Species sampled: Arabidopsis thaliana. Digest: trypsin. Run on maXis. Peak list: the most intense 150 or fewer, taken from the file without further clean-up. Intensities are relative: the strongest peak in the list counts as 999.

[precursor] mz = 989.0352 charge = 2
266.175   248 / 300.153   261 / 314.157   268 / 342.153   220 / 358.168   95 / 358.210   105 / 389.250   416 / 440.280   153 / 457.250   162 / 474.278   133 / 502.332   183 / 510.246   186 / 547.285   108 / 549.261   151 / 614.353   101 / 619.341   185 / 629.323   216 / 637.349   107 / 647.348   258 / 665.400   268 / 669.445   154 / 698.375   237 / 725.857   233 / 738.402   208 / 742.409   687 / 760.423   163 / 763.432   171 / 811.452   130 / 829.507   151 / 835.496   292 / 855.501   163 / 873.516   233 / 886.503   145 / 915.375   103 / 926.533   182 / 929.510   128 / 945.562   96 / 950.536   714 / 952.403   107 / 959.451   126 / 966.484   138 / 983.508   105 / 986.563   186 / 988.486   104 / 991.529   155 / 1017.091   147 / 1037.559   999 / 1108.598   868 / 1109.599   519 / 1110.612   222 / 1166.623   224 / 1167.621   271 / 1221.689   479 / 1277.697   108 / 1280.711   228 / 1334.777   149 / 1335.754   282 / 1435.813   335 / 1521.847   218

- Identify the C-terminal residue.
  Arginine, i.e. R.

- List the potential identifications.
  GLEGVELLDTLVTYLWR, very high, 99%

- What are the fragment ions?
  y3 474.278
y4 637.349
y5 738.402
y7 950.536
y9 1166.623
y12 1521.847
b3 300.153
b7 698.375
b8 811.452
y3-NH3 457.250
y4-H2O 619.341
b12-H2O 1221.689
y9 13C 1167.621

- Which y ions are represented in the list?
  y3, y4, y5, y7, y9 and y12.

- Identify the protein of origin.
  Serrate RNA effector molecule (SE, Q9ZVD0), residues 396 to 412 (shared; other genes: 1).

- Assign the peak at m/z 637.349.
  m/z 637.349, ion y4, the last 4 residues (YLWR), charge 1+.

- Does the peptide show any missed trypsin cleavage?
  No, none.